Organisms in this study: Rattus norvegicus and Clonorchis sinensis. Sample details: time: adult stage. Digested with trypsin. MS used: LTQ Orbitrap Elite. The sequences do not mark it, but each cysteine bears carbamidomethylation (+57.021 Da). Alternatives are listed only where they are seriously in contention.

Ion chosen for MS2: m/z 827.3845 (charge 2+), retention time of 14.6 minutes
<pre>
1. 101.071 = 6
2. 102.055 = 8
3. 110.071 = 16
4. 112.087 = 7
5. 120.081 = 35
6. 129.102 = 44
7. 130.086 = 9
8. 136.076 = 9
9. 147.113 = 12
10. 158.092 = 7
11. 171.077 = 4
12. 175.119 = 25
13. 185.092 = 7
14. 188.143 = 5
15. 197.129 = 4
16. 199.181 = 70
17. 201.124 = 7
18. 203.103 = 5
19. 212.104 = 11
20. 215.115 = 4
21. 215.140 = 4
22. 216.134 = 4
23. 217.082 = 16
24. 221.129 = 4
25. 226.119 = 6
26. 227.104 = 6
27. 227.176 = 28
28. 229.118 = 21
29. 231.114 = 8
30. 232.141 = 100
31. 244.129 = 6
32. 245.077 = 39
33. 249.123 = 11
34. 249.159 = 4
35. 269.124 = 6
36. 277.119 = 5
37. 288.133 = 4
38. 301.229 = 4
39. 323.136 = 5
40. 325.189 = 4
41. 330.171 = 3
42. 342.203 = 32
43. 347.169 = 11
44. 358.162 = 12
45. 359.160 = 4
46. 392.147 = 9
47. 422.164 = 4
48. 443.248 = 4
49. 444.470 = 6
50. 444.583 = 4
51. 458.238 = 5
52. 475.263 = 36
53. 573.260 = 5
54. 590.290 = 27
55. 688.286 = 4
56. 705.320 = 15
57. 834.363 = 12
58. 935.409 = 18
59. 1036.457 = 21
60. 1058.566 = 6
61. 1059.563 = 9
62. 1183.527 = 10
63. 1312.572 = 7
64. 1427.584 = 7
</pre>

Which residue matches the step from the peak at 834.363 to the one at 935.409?
They sit 101.046 apart, and that matches threonine (T) (residue mass 101.048).

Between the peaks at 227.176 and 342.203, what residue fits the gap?
The step is 115.027; aspartate (D) has residue mass 115.027 and matches it.

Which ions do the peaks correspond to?
175.119 y1, 232.141 y2, 347.169 y3, 475.263 y4, 590.290 y5, 705.320 y6, 834.363 y7, 935.409 y8, 1036.457 y9, 1183.527 y10, 1312.572 y11, 1427.584 y12, 227.176 b2, 342.203 b3, 158.092 y1-NH3, 215.115 y2-NH3, 458.238 y4-NH3, 573.260 y5-NH3, 688.286 y6-NH3, 199.181 a2, 185.092 int TT-H2O, 201.124 int LD-CO, 203.103 int TT, 216.134 int DK-CO, 217.082 int DE-CO, 221.129 int FT-CO, 229.118 int LD, 231.114 int FT-H2O, 244.129 int DK, 245.077 int DE, 249.123 int FT, 277.119 int EF, 358.162 int LDE, 359.160 int DDK, 392.147 int DEF, 102.055 imm E, 112.087 imm R-NH3, 120.081 imm F

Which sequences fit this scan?
LLDEFTTEDDKDGR, 99%

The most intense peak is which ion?
You are looking at y2 at m/z 232.141, which corresponds to the last 2 residues (GR), charge 1+.